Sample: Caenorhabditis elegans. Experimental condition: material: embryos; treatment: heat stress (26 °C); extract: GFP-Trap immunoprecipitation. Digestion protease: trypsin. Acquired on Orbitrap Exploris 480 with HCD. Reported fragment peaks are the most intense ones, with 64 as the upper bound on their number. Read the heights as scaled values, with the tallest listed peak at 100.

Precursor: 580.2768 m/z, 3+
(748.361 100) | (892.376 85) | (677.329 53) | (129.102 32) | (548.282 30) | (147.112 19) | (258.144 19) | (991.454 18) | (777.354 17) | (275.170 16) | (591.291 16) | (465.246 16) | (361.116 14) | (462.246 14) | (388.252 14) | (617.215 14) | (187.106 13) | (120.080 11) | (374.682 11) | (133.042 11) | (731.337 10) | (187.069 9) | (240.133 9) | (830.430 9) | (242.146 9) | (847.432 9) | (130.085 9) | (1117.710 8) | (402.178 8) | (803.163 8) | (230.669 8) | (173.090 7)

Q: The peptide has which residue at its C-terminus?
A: The residue is lysine (K).

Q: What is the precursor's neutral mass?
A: 1737.809 Da, i.e. (m/z − 1.00728) × 3.

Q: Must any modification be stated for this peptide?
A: Yes, it is modified: carbamidomethylation on C11.

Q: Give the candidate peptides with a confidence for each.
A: KFWEADDVAEC[Carbamidomethyl]LQK (99%)

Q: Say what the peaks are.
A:
  120.080 imm(F)
  129.102 y1-H2O
  130.085 y1-NH3
  133.042 imm(C(cam))
  147.112 y1
  187.069 AD internal
  242.146 LQ internal
  258.144 y2-NH3
  275.170 y2
  361.116 AEC[Carbamidomethyl] internal
  374.682 y6^2
  388.252 y3
  402.178 C[Carbamidomethyl]LQ internal
  462.246 b3
  548.282 y4
  591.291 b4
  677.329 y5
  731.337 y6-NH3
  748.361 y6
  777.354 b6
  847.432 y7
  892.376 b7
  991.454 b8

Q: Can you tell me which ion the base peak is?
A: What appears at m/z 748.361 is y6, namely the last 6 residues (AECLQK), charge 1+.